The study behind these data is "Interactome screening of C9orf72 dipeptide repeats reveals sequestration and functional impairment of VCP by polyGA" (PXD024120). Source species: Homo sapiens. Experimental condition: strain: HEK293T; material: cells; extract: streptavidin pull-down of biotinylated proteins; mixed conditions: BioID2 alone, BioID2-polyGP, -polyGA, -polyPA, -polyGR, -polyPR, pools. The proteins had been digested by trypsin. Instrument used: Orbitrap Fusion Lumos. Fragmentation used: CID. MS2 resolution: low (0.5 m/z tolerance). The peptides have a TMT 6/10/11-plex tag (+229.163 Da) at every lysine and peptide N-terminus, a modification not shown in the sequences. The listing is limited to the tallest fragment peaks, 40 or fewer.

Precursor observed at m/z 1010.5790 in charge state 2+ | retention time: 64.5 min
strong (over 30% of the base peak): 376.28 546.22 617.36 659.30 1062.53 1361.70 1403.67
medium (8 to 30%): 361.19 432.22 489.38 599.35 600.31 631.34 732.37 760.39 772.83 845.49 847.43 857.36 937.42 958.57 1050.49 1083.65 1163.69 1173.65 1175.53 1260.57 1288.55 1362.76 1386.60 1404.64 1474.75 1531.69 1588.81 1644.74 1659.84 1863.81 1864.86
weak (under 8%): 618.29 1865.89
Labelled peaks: 376.28 y1 +K | 489.38 y2 +L | 617.36 y3 +Q | 732.37 y4 +D | 845.49 y5 +L | 958.57 y6 +I | 1173.65 y8 +SQ | 1361.70 y10 +TS | 1474.75 y11 +I | 1588.81 y12 +N | 1659.84 y13 +A | 361.19 b1 +M | 432.22 b2 +A | 546.22 b3 +N | 659.30 b4 +I | 760.39 b5 +T | 847.43 b6 +S | 1062.53 b8 +SQ | 1175.53 b9 +I | 1288.55 b10 +L | 1403.67 b11 +D | 1531.69 b12 +Q | 1644.74 b13 +L | 599.35 y3-H2O | 600.31 y3-NH3 | 1386.60 b11-NH3 | 631.34 a4 | 1260.57 y9 or a10 | 618.29 y3 isotope | 1362.76 y10 isotope | 1404.64 b11 isotope
Leading candidate: MANITSSQILDQLK - 0.99
Formula: C82[13C]8H156N20[15N]2O27S | Theoretical neutral mass: 2019.1440 Da | Backbone bonds with an ion: 12 of 13 | Source protein: Ubiquitin-associated protein 2 (UBAP2, Q5T6F2) | Position in protein: 368-381 | Species: Homo sapiens | Measured neutral mass: 2019.143 Da